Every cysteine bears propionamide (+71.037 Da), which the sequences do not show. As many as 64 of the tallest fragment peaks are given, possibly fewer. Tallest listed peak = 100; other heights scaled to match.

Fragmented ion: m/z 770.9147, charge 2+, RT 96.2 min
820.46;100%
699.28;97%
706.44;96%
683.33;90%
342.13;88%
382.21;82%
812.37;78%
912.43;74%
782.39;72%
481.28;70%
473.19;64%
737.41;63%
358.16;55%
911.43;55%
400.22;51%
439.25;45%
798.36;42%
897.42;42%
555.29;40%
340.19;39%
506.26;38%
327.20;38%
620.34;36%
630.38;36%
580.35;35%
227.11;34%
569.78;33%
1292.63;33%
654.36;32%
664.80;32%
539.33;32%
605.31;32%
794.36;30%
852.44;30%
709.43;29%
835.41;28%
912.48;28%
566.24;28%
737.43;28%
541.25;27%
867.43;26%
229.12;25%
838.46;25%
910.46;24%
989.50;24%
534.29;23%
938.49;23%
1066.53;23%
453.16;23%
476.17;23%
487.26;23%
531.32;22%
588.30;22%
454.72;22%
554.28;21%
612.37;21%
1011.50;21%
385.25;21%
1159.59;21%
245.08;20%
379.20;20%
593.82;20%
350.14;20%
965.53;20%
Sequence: DIEDPEIVVQATVL
Match probability: 0.90
Also possible: n/a
Mods: none
Formula: C68H113N15O25
Intensity explained: 19%
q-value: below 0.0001
From protein: Pyridoxal kinase (PDXK, O00764)
Order taken from the database: D1-E3, P5-E6, V9-L14
Peak assignments:
m/z 358.16: b3
m/z 473.19: b4
m/z 612.37: y6-H2O
m/z 630.38: y6
m/z 699.28: b6
m/z 794.36: b7-H2O
m/z 812.37: b7
m/z 911.43: b8
m/z 1292.63: b12-H2O

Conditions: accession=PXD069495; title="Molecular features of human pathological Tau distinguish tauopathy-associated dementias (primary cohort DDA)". Taxonomy: Homo sapiens. Enzyme used for proteolysis: trypsin. Spectra were acquired on timsTOF Pro.